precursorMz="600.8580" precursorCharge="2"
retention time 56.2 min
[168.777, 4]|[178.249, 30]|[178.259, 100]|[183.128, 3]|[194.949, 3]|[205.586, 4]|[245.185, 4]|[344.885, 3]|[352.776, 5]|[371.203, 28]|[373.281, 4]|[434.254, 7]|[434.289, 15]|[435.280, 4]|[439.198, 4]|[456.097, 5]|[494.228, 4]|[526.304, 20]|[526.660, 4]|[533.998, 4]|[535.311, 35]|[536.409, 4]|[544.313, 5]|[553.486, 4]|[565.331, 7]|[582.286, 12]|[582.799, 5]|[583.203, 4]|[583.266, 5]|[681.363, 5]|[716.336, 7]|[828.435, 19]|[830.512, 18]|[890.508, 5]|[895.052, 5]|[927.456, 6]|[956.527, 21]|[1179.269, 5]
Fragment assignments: 245.185 is y2, 373.281 is y3, 830.512 is y7, 371.203 is b3, 681.363 is b6, 828.435 is b7, 956.527 is b8, 535.311 is b9^2, 526.304 is b9-18^2
ID: RVDPVNFKLL
ID confidence: 0.99
PTMs: none; Formula: C56H93N15O14; Calculated mass: 1199.7026 Da; Error: -1.0 ppm; Explained intensity: 36%; Cleavages seen: 5 of 9; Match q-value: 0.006; Measured neutral mass: 1199.701 Da; Residues whose order the peaks leave open: R1-D3, P4-N6

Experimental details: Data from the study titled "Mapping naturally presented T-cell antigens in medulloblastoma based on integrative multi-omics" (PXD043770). Taxon: Homo sapiens. Tissue lysed in CHAPS buffer; HLA-I (W6/32) and HLA-II (Tü39/L243) immunoaffinity purification, TFA elution, ultrafiltration; some ZipTip C18 desalted, others direct injection; label-free DDA on Orbitrap Fusion Lumos. The sample: material: brain tumor tissue; clinical group: medulloblastoma; extract: HLA class I immunoprecipitation (W6/32). Protease treatment was omitted before the peptides were measured. Run on Orbitrap Fusion Lumos, fragmented with CID.